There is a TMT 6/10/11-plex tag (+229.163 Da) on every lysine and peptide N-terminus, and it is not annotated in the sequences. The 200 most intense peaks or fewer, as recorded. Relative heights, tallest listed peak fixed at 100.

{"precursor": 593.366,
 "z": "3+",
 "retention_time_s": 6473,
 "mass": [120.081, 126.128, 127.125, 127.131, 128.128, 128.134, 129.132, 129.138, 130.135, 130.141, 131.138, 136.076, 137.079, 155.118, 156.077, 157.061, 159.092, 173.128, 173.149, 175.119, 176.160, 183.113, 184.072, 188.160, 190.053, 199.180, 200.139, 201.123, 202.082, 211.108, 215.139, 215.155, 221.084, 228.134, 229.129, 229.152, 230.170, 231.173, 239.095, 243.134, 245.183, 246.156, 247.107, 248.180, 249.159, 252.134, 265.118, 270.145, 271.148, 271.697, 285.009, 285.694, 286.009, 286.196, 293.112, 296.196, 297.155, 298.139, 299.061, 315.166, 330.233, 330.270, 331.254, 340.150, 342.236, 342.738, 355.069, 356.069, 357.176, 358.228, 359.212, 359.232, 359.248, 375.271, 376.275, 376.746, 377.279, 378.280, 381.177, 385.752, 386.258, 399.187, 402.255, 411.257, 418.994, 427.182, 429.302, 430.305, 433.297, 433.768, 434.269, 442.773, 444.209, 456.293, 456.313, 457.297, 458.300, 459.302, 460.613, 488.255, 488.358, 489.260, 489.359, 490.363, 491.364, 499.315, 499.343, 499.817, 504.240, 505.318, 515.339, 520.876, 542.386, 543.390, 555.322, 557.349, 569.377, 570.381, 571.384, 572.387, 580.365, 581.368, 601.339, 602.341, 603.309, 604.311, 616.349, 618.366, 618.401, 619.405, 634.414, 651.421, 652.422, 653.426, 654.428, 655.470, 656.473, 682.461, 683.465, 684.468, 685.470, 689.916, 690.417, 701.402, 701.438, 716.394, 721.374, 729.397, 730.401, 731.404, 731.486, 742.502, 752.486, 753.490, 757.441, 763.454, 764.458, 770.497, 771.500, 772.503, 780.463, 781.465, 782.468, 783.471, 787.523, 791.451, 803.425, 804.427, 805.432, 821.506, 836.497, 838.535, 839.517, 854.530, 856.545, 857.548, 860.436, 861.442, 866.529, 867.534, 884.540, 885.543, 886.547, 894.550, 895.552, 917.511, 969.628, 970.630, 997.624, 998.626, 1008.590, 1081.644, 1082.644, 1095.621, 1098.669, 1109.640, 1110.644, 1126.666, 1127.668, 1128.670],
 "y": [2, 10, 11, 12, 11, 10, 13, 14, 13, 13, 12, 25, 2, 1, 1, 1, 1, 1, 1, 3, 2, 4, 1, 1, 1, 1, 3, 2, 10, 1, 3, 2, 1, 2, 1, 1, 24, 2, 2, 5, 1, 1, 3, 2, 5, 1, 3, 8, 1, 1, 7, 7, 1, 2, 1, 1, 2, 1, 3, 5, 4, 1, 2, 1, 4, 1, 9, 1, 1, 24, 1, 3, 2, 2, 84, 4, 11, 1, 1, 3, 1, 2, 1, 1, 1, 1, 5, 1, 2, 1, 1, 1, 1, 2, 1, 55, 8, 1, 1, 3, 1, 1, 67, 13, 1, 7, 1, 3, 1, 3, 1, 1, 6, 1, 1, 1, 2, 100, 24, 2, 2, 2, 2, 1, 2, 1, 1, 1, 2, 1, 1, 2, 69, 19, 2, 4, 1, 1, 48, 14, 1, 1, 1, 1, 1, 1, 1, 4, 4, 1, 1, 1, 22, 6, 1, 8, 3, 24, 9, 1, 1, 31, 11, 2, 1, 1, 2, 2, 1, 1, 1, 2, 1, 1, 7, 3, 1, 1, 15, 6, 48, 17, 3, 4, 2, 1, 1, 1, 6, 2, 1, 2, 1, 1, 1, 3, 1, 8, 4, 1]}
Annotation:
376.275  y1+ +K
489.359  y2+ +L
245.183  y2++
652.422  y3+ +Y
781.465  y4+ +E
894.550  y5+ +L
1008.590  y6+ +N
1095.621  y7+ +S
358.228  b1+ +Q
457.297  b2+ +V
570.381  b3+ +L
683.465  b4+ +I
770.497  b5+ +S
884.540  b6+ +N
997.624  b7+ +L
1126.666  b8+ +E
359.248  y1-NH3+
634.414  y3-H2O+
763.454  y4-H2O+
752.486  b5-H2O+
866.529  b6-H2O+
1109.640  b8-NH3+
330.233  a1+
429.302  a2+
542.386  a3+
655.470  a4+
742.502  a5+
856.545  a6+
969.628  a7+
1098.669  a8+
173.128  internal IS-CO
183.113  internal IS-H2O
184.072  internal SN-H2O
200.139  internal NL-CO
201.123  internal IS
202.082  internal SN
215.139  internal LE-CO
228.134  internal NL
243.134  internal LE
265.118  internal EY-CO
293.112  internal EY
297.155  internal ISN-H2O
315.166  internal ISN
357.176  internal NLE
444.209  internal SNLE
136.076  imm Y
230.170  intact tag
126.128  reporter
127.125  reporter
127.131  reporter
128.128  reporter
128.134  reporter
129.132  reporter
129.138  reporter
130.135  reporter
130.141  reporter
131.138  reporter
137.079  imm Y isotope
231.173  intact tag isotope
359.232  b1+ isotope
377.279  y1+ isotope
378.280  y1+ 2nd isotope
430.305  a2+ isotope
458.300  b2+ isotope
459.302  b2+ 2nd isotope
490.363  y2+ isotope
491.364  y2+ 2nd isotope
543.390  a3+ isotope
571.384  b3+ isotope
572.387  b3+ 2nd isotope
653.426  y3+ isotope
654.428  y3+ 2nd isotope
656.473  a4+ isotope
684.468  b4+ isotope
685.470  b4+ 2nd isotope
753.490  b5-H2O+ isotope
764.458  y4-H2O+ isotope
771.500  b5+ isotope
772.503  b5+ 2nd isotope
782.468  y4+ isotope
783.471  y4+ 2nd isotope
857.548  a6+ isotope
867.534  b6-H2O+ isotope
885.543  b6+ isotope
886.547  b6+ 2nd isotope
895.552  y5+ isotope
970.630  a7+ isotope
998.626  b7+ isotope
1110.644  b8-NH3+ isotope
1127.668  b8+ isotope
1128.670  b8+ 2nd isotope
Shortlist:
* QVLISNLEYLK [99%]
Theoretical neutral mass: 1777.0755 Da
Cleavages seen: 10 of 10
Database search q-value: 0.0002
Measured neutral mass: 1777.076 Da
Order taken from the database: none

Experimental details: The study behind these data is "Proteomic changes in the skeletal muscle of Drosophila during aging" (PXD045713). Sampled organism(s): Drosophila melanogaster. Recorded for this sample: run type: fraction series; strain: w1118; material: thorax (skeletal muscle), male; mixed conditions: age 1 week and 8 weeks; fraction: 8. Peptides were generated by digestion with trypsin. Instrument = Orbitrap Fusion; fragmentation = HCD.